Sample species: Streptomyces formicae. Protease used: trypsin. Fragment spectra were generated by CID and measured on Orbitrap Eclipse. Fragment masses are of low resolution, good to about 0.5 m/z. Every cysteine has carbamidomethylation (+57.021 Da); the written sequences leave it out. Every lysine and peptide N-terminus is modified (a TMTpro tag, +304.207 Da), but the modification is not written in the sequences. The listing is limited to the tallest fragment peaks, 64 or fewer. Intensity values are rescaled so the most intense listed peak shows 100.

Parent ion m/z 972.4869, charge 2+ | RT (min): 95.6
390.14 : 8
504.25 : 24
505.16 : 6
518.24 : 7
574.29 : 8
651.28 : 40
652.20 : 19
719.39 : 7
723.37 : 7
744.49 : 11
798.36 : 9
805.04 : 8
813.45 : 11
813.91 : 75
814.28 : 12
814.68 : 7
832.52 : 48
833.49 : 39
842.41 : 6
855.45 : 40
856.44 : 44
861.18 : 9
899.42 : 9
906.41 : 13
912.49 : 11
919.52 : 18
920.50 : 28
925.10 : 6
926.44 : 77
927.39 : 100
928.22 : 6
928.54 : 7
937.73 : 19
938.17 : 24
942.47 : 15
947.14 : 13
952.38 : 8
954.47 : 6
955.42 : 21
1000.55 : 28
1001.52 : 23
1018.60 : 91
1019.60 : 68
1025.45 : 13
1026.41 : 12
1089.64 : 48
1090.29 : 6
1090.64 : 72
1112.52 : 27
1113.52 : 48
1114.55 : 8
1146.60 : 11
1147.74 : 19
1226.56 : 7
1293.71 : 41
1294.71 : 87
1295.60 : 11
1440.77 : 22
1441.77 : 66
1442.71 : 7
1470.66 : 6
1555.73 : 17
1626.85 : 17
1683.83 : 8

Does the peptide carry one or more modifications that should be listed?
No reportable modification.

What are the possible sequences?
AVEDISVAGFFNAGQD
Assignment confidence: almost certain

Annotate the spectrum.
{"390.14": "y4", "504.25": "y5", "505.16": "y5 isotope", "651.28": "y6", "652.20": "y6 isotope", "719.39": "b4", "798.36": "y7", "832.52": "b5", "855.45": "y8", "919.52": "b6", "926.44": "y9", "1000.55": "b7-H2O", "1001.52": "b7-H2O isotope", "1018.60": "b7", "1019.60": "b7 isotope", "1025.45": "y10", "1089.64": "b8", "1112.52": "y11", "1146.60": "b9", "1293.71": "b10", "1440.77": "b11"}

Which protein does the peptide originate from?
4-aminobutyraldehyde dehydrogenase (KY5_5811, A0A291QGJ3), residues 269 to 284 (not unique: other genes encoding it, 1).